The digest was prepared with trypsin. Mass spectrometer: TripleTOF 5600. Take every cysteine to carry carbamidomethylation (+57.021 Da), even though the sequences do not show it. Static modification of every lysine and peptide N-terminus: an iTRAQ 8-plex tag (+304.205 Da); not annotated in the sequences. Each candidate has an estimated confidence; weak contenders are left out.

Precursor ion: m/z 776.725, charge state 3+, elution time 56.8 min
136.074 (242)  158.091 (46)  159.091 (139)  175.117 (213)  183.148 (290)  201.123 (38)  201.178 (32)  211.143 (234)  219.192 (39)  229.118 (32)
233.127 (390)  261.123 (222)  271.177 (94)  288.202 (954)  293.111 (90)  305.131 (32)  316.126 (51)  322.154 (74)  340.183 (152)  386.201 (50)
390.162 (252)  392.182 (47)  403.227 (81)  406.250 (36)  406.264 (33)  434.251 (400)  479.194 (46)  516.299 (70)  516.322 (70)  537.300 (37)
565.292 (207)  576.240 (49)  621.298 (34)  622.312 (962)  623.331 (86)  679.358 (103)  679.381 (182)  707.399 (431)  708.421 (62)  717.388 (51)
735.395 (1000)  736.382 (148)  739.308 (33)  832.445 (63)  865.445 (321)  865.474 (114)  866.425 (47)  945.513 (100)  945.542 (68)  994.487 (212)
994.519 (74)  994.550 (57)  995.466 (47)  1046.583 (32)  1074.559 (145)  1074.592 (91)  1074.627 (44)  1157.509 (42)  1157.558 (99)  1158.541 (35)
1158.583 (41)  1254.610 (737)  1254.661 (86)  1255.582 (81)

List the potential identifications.
EMGLPLEPYEWYLDLR 0.99

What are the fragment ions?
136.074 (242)[imm Y]  158.091 (46)[y1-NH3]  159.091 (139)[imm W]  175.117 (213)[y1]  183.148 (290)[int(LP-CO)]  201.123 (38)[int(LD-CO)]  201.178 (32)[unassigned]  211.143 (234)[int(LP)]  219.192 (39)[unassigned]  229.118 (32)[int(LD)]
233.127 (390)[int(PY-CO)]  261.123 (222)[int(PY)]  271.177 (94)[y2-NH3]  288.202 (954)[y2]  293.111 (90)[int(YE)]  305.131 (32)[unassigned]  316.126 (51)[int(EW)]  322.154 (74)[unassigned]  340.183 (152)[int(PLE)]  386.201 (50)[y3-NH3]
390.162 (252)[int(EPY)]  392.182 (47)[int(YLD)]  403.227 (81)[y3]  406.250 (36)[unassigned]  406.264 (33)[a1]  434.251 (400)[b1]  479.194 (46)[unassigned]  516.299 (70)[unassigned]  516.322 (70)[y4]  537.300 (37)[a2]
565.292 (207)[b2]  576.240 (49)[int(PYEW)]  621.298 (34)[unassigned]  622.312 (962)[b3]  623.331 (86)[unassigned]  679.358 (103)[unassigned]  679.381 (182)[y5]  707.399 (431)[a4]  708.421 (62)[unassigned]  717.388 (51)[b4-H2O]
735.395 (1000)[b4]  736.382 (148)[unassigned]  739.308 (33)[int(PYEWY)]  832.445 (63)[b5]  865.445 (321)[y6]  865.474 (114)[unassigned]  866.425 (47)[unassigned]  945.513 (100)[unassigned]  945.542 (68)[b6]  994.487 (212)[y7]
994.519 (74)[unassigned]  994.550 (57)[unassigned]  995.466 (47)[unassigned]  1046.583 (32)[a7]  1074.559 (145)[unassigned]  1074.592 (91)[b7]  1074.627 (44)[unassigned]  1157.509 (42)[unassigned]  1157.558 (99)[y8]  1158.541 (35)[unassigned]
1158.583 (41)[unassigned]  1254.610 (737)[y9]  1254.661 (86)[unassigned]  1255.582 (81)[unassigned]

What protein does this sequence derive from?
asparagine--tRNA ligase (Ahy_B05g074639, A0A444YZE4), residues 548 to 563; the same sequence is also encoded elsewhere (other genes: 3).

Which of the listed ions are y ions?
y1, y2, y3, y4, y5, y6, y7, y8 and y9.

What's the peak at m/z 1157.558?
Assignment for m/z 1157.558: y8, i.e. the last 8 residues (YEWYLDLR), charge 1+.